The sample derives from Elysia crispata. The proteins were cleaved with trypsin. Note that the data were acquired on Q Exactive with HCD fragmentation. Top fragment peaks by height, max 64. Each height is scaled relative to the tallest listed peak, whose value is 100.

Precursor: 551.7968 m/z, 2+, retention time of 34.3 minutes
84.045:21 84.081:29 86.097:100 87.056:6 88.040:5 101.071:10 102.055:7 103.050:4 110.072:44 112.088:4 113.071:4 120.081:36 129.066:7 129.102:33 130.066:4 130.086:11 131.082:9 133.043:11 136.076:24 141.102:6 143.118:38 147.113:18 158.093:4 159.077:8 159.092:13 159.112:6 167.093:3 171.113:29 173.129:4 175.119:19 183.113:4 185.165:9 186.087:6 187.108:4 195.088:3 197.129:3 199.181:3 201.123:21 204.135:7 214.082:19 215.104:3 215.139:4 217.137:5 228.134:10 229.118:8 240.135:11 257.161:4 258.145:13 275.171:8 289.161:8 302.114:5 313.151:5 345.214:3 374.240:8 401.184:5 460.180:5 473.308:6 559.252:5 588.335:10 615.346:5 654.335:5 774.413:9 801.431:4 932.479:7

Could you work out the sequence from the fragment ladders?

A neutral mass of 1101.579 Da follows from the precursor at m/z 551.7968 with charge 2+.

From the C-terminus, the y series, with water plus one proton (19.018) as its origin:
y1 147.113: +128.095 = K
y2 275.171: +128.058 = Q
y3 374.240: +99.069 = V
y4 473.308: +99.068 = V
y5 588.335: +115.027 = D
y6 774.413: +186.078 = W
y8 932.479: +158.066 = tentatively A + S, or G + T, order unknown
From the last y ion to the intact peptide (MH+): 170.11 = tentatively A + V, or G + L/I, order unknown

b ions, from the N-terminus, starting at a proton (1.007):
b2 171.113: +170.106 = tentatively A + V, or G + L/I, order unknown
b3 258.145: +87.032 = S

Between the cleavages of b 258.145 and y 774.413, by the precursor mass: 71.04 = A

Partial sequence: [170.106]SAWDVVQK.

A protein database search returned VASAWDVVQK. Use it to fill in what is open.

Gap 170.106 -> VA (170.106)
Total: 1101.582 Da calculated, 1101.579 Da from the precursor.

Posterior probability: 99%
Annotated peaks:
mz,ion
84.045,imm. Q-NH3
84.081,imm. K-NH3
88.040,imm. D
101.071,imm. Q
129.102,y_1-H2O
130.086,y_1-NH3
143.118,a_2
147.113,y_1
159.092,imm. W
171.113,b_2
240.135,b_3-H2O
257.161,y_2-H2O
258.145,b_3
275.171,y_2
374.240,y_3
401.184,int WDV
460.180,int SAWD
473.308,y_4
588.335,y_5
774.413,y_6
932.479,y_8